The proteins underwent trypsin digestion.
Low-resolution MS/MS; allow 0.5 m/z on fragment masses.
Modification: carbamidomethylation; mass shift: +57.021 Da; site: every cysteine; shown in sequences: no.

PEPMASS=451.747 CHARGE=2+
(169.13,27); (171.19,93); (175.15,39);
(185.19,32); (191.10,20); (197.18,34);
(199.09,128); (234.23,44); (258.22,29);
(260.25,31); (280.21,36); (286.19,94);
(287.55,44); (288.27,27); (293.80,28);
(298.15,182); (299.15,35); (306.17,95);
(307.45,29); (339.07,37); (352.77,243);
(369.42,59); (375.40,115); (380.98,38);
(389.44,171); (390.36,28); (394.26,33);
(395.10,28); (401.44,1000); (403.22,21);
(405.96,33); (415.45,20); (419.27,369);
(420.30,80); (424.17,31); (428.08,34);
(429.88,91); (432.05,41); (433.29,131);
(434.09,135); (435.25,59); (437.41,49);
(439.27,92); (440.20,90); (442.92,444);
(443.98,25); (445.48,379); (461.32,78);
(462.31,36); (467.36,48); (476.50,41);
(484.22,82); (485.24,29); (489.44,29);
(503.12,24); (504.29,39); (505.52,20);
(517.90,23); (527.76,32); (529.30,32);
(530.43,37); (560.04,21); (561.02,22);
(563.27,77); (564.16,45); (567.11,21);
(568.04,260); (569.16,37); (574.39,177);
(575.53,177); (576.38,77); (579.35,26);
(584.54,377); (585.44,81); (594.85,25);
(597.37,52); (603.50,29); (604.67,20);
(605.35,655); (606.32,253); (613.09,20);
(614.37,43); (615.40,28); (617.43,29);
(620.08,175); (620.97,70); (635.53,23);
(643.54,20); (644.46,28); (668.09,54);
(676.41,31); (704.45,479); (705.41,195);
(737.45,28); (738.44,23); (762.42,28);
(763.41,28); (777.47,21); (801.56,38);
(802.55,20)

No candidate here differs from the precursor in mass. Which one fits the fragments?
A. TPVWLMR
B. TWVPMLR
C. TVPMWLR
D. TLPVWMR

Answer: A

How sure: firm, 99%
What each peak is:
175.15	y(1)
306.17	y(2)
419.27	y(3)
605.35	y(4)
704.45	y(5)
352.77	y(5)^2
801.56	y(6)
401.44	y(6)^2
199.09	b(2)
298.15	b(3)
484.22	b(4)
597.37	b(5)
280.21	b(3)-H2O
579.35	b(5)-H2O
171.19	a(2)
442.92	p-H2O^2
420.30	y(3)+i
485.24	b(4)+i
606.32	y(4)+i
705.41	y(5)+i
802.55	y(6)+i